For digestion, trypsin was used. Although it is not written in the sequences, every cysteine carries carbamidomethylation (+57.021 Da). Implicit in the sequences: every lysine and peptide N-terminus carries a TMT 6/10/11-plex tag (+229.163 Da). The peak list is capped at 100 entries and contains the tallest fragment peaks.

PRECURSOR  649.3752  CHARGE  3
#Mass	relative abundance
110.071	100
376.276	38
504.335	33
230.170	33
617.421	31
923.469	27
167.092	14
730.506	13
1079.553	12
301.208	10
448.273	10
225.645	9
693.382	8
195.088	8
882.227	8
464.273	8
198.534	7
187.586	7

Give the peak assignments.
y1 +K at 376.276 | y2 +Q at 504.335 | y3 +I at 617.421 | y4 +L at 730.506 | b1 +A at 301.208 | b2 +F at 448.273 | b5 +TGS at 693.382 | b7 +TE at 923.469 | b9 +VG at 1079.553 | internal GH-CO at 167.092 | internal GH at 195.088 | Imm-H at 110.071 | tag ion at 230.170

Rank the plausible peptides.
AFTGSTEVGHLIQK
Reliability: 99%

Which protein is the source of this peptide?
Aldehyde dehydrogenase X, mitochondrial (ALDH1B1, P30837), residues 259 to 272.